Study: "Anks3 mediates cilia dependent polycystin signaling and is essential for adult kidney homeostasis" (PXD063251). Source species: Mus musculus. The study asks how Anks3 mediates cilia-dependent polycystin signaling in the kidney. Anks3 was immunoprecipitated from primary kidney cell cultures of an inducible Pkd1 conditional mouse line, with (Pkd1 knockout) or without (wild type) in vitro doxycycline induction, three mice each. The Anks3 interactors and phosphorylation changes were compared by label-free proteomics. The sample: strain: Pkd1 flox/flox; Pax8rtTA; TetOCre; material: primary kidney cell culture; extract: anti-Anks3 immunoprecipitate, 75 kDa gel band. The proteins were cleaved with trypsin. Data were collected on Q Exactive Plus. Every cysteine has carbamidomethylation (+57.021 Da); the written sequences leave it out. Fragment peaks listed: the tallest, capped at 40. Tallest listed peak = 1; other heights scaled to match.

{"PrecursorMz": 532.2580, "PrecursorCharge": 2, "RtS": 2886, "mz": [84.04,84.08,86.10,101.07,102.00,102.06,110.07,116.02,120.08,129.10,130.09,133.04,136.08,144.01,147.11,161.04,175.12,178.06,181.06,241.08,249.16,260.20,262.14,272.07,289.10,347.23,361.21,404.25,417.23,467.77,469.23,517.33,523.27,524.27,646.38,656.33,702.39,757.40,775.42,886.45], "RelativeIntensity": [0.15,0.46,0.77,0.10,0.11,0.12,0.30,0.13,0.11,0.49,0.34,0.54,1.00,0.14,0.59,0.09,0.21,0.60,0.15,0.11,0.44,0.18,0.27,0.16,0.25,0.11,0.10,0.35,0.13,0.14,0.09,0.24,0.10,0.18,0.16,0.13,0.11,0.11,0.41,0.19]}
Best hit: CQEELGSLK [99%]
PTMs: only the fixed ones; Molecular formula: C43H74N12O17S; Monoisotopic mass: 1062.5016 Da; Matched intensity: 55%; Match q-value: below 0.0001
Annotation: 86.10 [Imm-L/I], 147.11 [y1+], 133.04 [a1+], 129.10 [y1-H2O+], 84.08 [Imm-K-NH3], 775.42 [y7+], 404.25 [y4+], 130.09 [y1-NH3+], 289.10 [b2+], 517.33 [y5+], 886.45 [y8-NH3+], 260.20 [y2+], 272.07 [b2-NH3+], 646.38 [y6+], 84.04 [Imm-E-H2O], 102.06 [Imm-E], 347.23 [y3+], 757.40 [y7-H2O+], 101.07 [Imm-Q]